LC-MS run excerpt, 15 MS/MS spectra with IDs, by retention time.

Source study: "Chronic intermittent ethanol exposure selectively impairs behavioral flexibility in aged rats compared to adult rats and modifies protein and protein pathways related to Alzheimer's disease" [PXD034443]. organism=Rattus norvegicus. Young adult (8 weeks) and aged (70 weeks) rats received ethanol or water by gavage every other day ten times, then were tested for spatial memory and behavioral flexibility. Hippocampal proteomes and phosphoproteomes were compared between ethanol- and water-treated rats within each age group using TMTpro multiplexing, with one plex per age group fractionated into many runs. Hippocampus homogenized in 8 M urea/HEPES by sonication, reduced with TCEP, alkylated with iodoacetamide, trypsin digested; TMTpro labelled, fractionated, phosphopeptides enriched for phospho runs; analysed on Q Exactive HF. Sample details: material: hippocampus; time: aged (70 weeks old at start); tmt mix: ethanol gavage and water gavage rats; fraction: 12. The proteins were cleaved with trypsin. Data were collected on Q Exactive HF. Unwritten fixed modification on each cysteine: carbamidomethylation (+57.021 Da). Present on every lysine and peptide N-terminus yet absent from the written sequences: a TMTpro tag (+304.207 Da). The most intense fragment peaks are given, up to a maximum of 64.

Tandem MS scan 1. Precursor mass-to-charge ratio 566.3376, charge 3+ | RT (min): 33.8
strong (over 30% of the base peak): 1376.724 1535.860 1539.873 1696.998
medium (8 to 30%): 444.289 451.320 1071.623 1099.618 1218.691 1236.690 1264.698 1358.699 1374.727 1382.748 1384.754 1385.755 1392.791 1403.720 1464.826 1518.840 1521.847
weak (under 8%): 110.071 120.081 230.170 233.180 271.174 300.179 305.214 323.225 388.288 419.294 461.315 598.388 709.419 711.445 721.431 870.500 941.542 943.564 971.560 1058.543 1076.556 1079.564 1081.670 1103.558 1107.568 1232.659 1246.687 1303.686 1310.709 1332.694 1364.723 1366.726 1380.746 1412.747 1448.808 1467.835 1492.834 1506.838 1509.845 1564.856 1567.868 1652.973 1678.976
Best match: RPPTAGSQFK [0.90]
Modified residues: only the fixed ones
Cleavages seen: 6 of 9
Peak assignments: imm. F (120.081) | b2-NH3 2+ (271.174) | tag ion (305.214) | y1 (451.320) | b1 (461.315) | y2 (598.388) | y3-NH3 (709.419) | y5 (870.500) | y6 (941.542) | a7 (943.564) | b7 (971.560) | a8 (1071.623) | b8 (1099.618) | a9 (1218.691) | y9 (1236.690) | b9 (1246.687) | precursor (1696.998)

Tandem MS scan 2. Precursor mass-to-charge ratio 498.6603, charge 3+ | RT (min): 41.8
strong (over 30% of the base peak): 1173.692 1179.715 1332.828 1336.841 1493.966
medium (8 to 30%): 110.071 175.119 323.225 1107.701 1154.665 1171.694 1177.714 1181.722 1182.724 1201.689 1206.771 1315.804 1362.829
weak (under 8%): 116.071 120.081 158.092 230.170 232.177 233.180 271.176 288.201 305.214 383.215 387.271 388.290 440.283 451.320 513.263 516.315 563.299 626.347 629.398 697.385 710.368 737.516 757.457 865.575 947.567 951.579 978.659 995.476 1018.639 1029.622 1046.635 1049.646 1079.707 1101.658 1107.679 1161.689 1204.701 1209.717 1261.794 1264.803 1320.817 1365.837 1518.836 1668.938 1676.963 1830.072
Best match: KQLEVIR [0.90]
Modified residues: only the fixed ones
Cleavages seen: 6 of 6
Peak assignments: y1-NH3 (158.092) | y1 (175.119) | y2-NH3 (271.176) | y2 (288.201) | tag ion (305.214) | y3 (387.271) | y4 (516.315) | y5 (629.398) | b1 (737.516) | y6 (757.457) | b2 (865.575) | b3 (978.659) | a4 (1079.707) | b4 (1107.701) | b5 (1206.771) | precursor (1493.966)

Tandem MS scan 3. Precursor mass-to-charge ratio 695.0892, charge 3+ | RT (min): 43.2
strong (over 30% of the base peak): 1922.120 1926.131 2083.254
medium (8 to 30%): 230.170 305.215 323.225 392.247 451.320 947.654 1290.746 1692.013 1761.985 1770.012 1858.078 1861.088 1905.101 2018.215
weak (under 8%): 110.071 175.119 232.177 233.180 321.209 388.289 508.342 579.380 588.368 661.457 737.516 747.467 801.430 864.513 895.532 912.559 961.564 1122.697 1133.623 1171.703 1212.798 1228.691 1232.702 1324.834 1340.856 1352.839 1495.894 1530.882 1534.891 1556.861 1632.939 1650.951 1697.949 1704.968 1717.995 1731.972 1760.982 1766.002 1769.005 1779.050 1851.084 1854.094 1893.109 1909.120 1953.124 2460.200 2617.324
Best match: SPVPARPLPPTSQK [0.90]
Modified residues: only the fixed ones
Cleavages seen: 7 of 13
Peak assignments: tag ion (305.215) | b1 (392.247) | y1 (451.320) | y2 (579.380) | b3 (588.368) | y5 (864.513) | b6-NH3 (895.532) | b6 (912.559) | y6 (961.564) | b8 (1122.697) | y8 (1171.703) | y11 (1495.894) | b13 (1632.939) | y13 (1692.013) | precursor (2083.254)

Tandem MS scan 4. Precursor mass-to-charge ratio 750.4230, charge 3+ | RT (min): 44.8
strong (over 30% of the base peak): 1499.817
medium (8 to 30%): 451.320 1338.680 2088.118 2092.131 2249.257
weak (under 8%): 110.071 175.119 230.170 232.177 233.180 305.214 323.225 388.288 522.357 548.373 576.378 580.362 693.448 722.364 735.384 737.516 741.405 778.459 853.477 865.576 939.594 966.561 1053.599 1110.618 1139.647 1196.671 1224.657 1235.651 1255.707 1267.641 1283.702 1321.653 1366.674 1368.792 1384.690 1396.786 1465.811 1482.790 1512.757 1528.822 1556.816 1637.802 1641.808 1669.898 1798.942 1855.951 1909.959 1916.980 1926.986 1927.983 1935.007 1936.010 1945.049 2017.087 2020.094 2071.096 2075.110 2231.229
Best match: KQCNGSLCLEK [0.99]
Modified residues: only the fixed ones
Cleavages seen: 10 of 10
Peak assignments: tag ion (305.214) | y1 (451.320) | y2 (580.362) | y3 (693.448) | b1 (737.516) | y4 (853.477) | b2 (865.576) | y5 (966.561) | y6 (1053.599) | y7 (1110.618) | b4 (1139.647) | b5 (1196.671) | y8 (1224.657) | a6 (1255.707) | b6 (1283.702) | y9-H2O (1366.674) | a7 (1368.792) | y9 (1384.690) | b7 (1396.786) | y10 (1512.757) | a8 (1528.822) | b8 (1556.816) | b9 (1669.898) | b10 (1798.942) | precursor (2249.257)

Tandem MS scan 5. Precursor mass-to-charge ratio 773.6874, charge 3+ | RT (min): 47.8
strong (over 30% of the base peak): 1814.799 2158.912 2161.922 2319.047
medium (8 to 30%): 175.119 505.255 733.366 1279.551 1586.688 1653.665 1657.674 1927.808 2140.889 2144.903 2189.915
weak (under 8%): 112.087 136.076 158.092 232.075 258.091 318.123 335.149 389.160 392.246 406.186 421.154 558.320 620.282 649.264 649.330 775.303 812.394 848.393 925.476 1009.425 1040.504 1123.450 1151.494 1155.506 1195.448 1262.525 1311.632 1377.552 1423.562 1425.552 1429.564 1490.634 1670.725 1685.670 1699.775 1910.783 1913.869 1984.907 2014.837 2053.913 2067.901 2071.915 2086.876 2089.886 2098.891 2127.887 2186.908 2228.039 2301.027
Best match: SPCYIDRDCDLDVACR [0.99]
Modified residues: only the fixed ones
Cleavages seen: 14 of 15
Peak assignments: imm. R-NH3 (112.087) | imm. Y (136.076) | y1-NH3 (158.092) | y1 (175.119) | y2-NH3 (318.123) | y2 (335.149) | y3-NH3 (389.160) | b1 (392.246) | y3 (406.186) | int. PCY (421.154) | y4 (505.255) | y5 (620.282) | int. PCYID (649.264) | b3 (649.330) | y6 (733.366) | b4 (812.394) | y7 (848.393) | b5 (925.476) | b6 (1040.504) | y9 (1123.450) | y10-NH3 (1262.525) | y10 (1279.551) | b8 (1311.632) | y11-NH3 (1377.552) | y12-NH3 (1490.634) | b10 (1586.688) | y13 (1670.725) | b11 (1699.775) | b12 (1814.799) | y15-NH3 (1910.783) | b13 (1913.869) | y15 (1927.808) | b14 (1984.907) | precursor (2319.047)

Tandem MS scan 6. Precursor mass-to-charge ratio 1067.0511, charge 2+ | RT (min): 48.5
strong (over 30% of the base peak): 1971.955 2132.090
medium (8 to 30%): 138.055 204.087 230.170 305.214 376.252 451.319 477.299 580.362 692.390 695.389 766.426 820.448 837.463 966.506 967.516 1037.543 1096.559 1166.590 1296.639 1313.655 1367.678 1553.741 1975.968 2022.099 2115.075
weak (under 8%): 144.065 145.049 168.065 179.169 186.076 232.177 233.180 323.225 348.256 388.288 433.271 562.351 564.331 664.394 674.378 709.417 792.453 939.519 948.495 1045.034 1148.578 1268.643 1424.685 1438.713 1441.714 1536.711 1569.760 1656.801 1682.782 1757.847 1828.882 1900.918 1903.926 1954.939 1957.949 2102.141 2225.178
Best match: ATSQQFEAEAADEK [0.99]
Modified residues: only the fixed ones
Cleavages seen: 13 of 13
Peak assignments: tag ion (305.214) | a1 (348.256) | b1 (376.252) | y1 (451.319) | b2 (477.299) | y2-H2O (562.351) | b3 (564.331) | y2 (580.362) | a4 (664.394) | b4-H2O (674.378) | b4 (692.390) | y3 (695.389) | y4 (766.426) | a5 (792.453) | b5 (820.448) | y5 (837.463) | a6 (939.519) | y6-H2O (948.495) | y6 (966.506) | b6 (967.516) | y7 (1037.543) | b7 (1096.559) | y8-H2O (1148.578) | y8 (1166.590) | a9 (1268.643) | b9 (1296.639) | y9 (1313.655) | b10 (1367.678) | y10-NH3 (1424.685) | b11 (1438.713) | y10 (1441.714) | b12-NH3 (1536.711) | b12 (1553.741) | y11 (1569.760) | y12 (1656.801) | b13 (1682.782) | y13 (1757.847)

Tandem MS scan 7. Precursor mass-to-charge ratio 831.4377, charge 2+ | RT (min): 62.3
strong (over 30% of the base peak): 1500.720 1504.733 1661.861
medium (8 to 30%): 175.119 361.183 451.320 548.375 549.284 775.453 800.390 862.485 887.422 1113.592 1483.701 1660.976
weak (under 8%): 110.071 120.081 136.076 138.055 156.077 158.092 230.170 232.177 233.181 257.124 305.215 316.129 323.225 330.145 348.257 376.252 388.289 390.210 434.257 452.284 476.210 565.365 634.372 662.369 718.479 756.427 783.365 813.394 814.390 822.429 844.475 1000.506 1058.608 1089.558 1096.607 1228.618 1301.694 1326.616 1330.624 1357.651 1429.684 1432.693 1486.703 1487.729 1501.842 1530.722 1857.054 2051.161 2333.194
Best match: EDLLSPVQDADR [0.99]
Modified residues: only the fixed ones
Cleavages seen: 9 of 11
Peak assignments: y1-NH3 (158.092) | y1 (175.119) | tag ion (305.215) | y3 (361.183) | b1 (434.257) | y4 (476.210) | b2 (549.284) | a3 (634.372) | b3 (662.369) | b4 (775.453) | y7-NH3 (783.365) | y7 (800.390) | precursor-H2O 2+ (822.429) | b5-H2O (844.475) | b5 (862.485) | y8 (887.422) | y9 (1000.506) | b7 (1058.608) | y10 (1113.592) | y11 (1228.618) | b9 (1301.694) | precursor (1661.861)

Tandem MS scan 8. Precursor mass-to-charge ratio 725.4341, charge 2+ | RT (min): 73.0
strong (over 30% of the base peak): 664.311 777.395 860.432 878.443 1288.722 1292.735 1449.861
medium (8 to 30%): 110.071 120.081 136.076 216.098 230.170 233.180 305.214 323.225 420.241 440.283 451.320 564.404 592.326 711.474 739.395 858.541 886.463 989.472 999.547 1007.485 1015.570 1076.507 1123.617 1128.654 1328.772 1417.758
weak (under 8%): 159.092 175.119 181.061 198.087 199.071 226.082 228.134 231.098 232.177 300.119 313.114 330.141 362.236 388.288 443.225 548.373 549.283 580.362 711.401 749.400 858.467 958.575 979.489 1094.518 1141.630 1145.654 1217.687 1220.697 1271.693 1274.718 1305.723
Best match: GTEFFLK [0.99]
Modified residues: only the fixed ones
Cleavages seen: 5 of 6
Peak assignments: imm. F (120.081) | tag ion (305.214) | b1 (362.236) | y1 (451.320) | y2 (564.404) | b3 (592.326) | a4 (711.401) | y3 (711.474) | b4 (739.395) | a5 (858.467) | y4 (858.541) | b5 (886.463) | b6 (999.547) | precursor (1449.861)

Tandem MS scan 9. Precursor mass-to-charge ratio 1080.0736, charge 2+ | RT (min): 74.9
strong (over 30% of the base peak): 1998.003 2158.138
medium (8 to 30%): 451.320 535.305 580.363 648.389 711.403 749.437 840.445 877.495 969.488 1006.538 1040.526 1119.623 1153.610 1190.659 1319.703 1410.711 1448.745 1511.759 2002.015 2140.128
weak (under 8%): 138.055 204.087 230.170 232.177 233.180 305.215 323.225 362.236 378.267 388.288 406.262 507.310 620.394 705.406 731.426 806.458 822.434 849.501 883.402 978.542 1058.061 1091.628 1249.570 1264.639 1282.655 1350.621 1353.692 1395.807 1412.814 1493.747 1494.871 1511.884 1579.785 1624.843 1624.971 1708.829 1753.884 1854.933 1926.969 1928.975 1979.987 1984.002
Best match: TEITGAEIAEEMEK [0.99]
Modified residues: only the fixed ones
Cleavages seen: 13 of 13
Peak assignments: tag ion (305.215) | a1 (378.267) | b1 (406.262) | y1 (451.320) | a2 (507.310) | b2 (535.305) | y2 (580.363) | a3 (620.394) | b3 (648.389) | y3 (711.403) | b4-H2O (731.426) | b4 (749.437) | b5 (806.458) | y4-H2O (822.434) | y4 (840.445) | a6 (849.501) | b6 (877.495) | y5 (969.488) | a7 (978.542) | b7 (1006.538) | y6 (1040.526) | a8 (1091.628) | b8 (1119.623) | y7 (1153.610) | b9 (1190.659) | y8-H2O (1264.639) | y8 (1282.655) | b10 (1319.703) | y9 (1353.692) | y10 (1410.711) | b11 (1448.745) | y11-H2O (1493.747) | y11 (1511.759) | b12 (1579.785) | y12 (1624.843) | b13 (1708.829) | y13 (1753.884)

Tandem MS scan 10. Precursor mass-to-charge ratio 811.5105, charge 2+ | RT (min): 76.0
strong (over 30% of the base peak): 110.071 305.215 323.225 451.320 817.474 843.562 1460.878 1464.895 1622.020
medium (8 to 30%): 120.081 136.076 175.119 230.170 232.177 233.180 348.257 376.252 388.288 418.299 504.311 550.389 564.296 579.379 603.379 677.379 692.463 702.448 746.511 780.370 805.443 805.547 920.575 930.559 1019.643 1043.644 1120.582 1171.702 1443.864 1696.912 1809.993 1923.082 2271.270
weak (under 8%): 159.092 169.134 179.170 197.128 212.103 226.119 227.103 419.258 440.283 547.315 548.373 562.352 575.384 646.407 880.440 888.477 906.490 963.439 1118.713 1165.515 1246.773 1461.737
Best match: AQVVDLLQK [0.99]
Modified residues: only the fixed ones
Cleavages seen: 8 of 8
Peak assignments: tag ion (305.215) | a1 (348.257) | b1 (376.252) | y1 (451.320) | b2 (504.311) | y2-NH3 (562.352) | a3 (575.384) | y2 (579.379) | b3 (603.379) | y3 (692.463) | b4 (702.448) | y4 (805.547) | b5 (817.474) | y5 (920.575) | b6 (930.559) | y6 (1019.643) | b7 (1043.644) | y7 (1118.713) | b8 (1171.702) | y8 (1246.773) | precursor (1622.020)

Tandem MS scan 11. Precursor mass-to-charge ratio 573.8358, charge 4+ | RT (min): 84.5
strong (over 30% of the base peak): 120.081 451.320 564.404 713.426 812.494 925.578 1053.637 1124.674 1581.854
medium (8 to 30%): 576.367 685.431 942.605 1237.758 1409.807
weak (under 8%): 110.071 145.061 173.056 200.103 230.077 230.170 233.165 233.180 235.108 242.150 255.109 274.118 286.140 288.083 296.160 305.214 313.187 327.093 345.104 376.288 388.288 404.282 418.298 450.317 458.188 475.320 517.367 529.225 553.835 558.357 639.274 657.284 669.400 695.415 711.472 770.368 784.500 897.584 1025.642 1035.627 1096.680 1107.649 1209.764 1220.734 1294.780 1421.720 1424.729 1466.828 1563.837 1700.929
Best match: LGTHVLQALGDGDFIK [0.99]
Modified residues: only the fixed ones
Cleavages seen: 15 of 15
Peak assignments: imm. H (110.071) | imm. F (120.081) | int. GD-CO (145.061) | int. GD (173.056) | int. QA (200.103) | int. GDG (230.077) | int. LQ (242.150) | int. LGD (286.140) | int. DGD (288.083) | tag ion (305.214) | int. LQA (313.187) | int. GDGD (345.104) | b1 (418.298) | y1 (451.320) | b2 (475.320) | b8-H2O 2+ (553.835) | b3-H2O (558.357) | y2 (564.404) | b3 (576.367) | a4 (685.431) | b4-H2O (695.415) | y3 (711.472) | b4 (713.426) | a5 (784.500) | b5 (812.494) | a6 (897.584) | b6 (925.578) | a7 (1025.642) | b7-H2O (1035.627) | b7 (1053.637) | a8 (1096.680) | b8-NH3 (1107.649) | b8 (1124.674) | a9 (1209.764) | b9-NH3 (1220.734) | b9 (1237.758) | b10 (1294.780) | b11 (1409.807) | b12 (1466.828) | b13-H2O (1563.837) | b13 (1581.854)

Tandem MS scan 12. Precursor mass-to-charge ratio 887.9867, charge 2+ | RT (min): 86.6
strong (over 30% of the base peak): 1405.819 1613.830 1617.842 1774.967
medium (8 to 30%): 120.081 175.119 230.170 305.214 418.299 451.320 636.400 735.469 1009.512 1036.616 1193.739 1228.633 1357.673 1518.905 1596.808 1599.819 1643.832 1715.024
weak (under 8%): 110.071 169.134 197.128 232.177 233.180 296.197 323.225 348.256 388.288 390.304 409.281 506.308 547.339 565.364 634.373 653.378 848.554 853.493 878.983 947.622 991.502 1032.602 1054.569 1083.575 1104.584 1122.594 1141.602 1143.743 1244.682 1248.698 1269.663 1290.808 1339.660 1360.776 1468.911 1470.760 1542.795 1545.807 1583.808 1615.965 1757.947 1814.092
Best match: IESSSNSLFLAFR [0.99]
Modified residues: only the fixed ones
Cleavages seen: 9 of 12
Peak assignments: imm. F (120.081) | y1 (175.119) | tag ion (305.214) | a1 (390.304) | b1 (418.299) | y4 (506.308) | b2 (547.339) | b3 (634.373) | y5 (653.378) | y7 (853.493) | precursor-H2O 2+ (878.983) | b7-H2O (991.502) | b7 (1009.512) | y9 (1054.569) | b8-H2O (1104.584) | b8 (1122.594) | y10 (1141.602) | y11 (1228.633) | b9 (1269.663) | y12-H2O (1339.660) | y12 (1357.673) | precursor (1774.967)

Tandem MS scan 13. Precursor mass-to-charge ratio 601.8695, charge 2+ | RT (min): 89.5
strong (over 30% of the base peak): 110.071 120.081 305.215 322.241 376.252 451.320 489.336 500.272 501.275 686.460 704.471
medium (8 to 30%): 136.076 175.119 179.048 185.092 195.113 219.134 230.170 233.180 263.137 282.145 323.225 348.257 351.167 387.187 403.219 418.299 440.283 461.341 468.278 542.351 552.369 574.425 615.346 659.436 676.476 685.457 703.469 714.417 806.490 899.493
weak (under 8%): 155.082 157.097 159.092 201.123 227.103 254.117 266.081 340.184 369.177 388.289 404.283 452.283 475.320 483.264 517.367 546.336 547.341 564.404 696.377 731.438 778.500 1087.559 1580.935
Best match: ALLTPPSSL [0.98]
Modified residues: only the fixed ones
Cleavages seen: 5 of 8
Peak assignments: y2-H2O (201.123) | y2 (219.134) | int. PPS (282.145) | tag ion (305.215) | a1 (348.257) | int. PPSS (369.177) | b1 (376.252) | y4 (403.219) | a2 (461.341) | b2 (489.336) | y5 (500.272) | a3 (574.425) | b4-H2O (685.457) | b4 (703.469)

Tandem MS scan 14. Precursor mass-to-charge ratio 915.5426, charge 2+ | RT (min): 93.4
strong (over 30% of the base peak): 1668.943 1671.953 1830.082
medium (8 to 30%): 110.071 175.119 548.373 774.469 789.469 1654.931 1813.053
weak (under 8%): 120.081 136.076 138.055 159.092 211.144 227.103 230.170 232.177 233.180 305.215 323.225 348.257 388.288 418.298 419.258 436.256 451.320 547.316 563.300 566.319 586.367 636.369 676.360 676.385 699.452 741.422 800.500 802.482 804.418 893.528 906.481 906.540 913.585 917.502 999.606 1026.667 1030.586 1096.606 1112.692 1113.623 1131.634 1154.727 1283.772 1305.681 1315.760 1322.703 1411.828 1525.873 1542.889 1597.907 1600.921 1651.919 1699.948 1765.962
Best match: NQEQLLTLANILR [0.99]
Modified residues: only the fixed ones
Cleavages seen: 11 of 12
Peak assignments: y1 (175.119) | tag ion (305.215) | b1 (419.258) | b2 (547.316) | y5 (586.367) | b3 (676.360) | y6 (699.452) | y7 (800.500) | b4 (804.418) | precursor-H2O 2+ (906.540) | y8 (913.585) | b5 (917.502) | y9 (1026.667) | b6 (1030.586) | b7-H2O (1113.623) | b7 (1131.634) | y10 (1154.727) | y11 (1283.772) | b9 (1315.760) | y12 (1411.828) | b11 (1542.889) | precursor (1830.082)

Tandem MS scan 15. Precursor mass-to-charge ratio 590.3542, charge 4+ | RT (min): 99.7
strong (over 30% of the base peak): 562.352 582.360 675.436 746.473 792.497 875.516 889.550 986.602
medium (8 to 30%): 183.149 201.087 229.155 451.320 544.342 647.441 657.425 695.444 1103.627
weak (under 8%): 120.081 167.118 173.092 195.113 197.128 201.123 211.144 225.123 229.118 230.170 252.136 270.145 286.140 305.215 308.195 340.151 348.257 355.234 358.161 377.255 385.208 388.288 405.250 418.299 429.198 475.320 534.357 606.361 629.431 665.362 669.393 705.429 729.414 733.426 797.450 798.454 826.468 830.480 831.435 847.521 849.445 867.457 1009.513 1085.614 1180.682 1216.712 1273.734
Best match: LGSIAEIDLGVPPPIMK [0.99]
Modified residues: only the fixed ones
Cleavages seen: 15 of 16
Peak assignments: int. PP-CO (167.118) | int. AE-CO (173.092) | int. PI-CO (183.149) | int. PP (195.113) | int. VP (197.128) | int. AE (201.087) | int. SI (201.123) | int. PI (211.144) | int. ID (229.118) | int. DLG (286.140) | tag ion (305.215) | int. PPI (308.195) | int. EID-H2O (340.151) | int. EID (358.161) | int. DLGV (385.208) | int. PPPI (405.250) | b1 (418.299) | int. AEID (429.198) | y1 (451.320) | b2 (475.320) | a3 (534.357) | b3-H2O (544.342) | b3 (562.352) | y2 (582.360) | a4 (647.441) | b4-H2O (657.425) | b4 (675.436) | y3 (695.444) | b5 (746.473) | y4 (792.497) | y12-NH3 2+ (798.454) | a6 (847.521) | b6 (875.516) | y5 (889.550) | y6 (986.602) | b8-H2O (1085.614) | b8 (1103.627) | b9 (1216.712) | b10 (1273.734)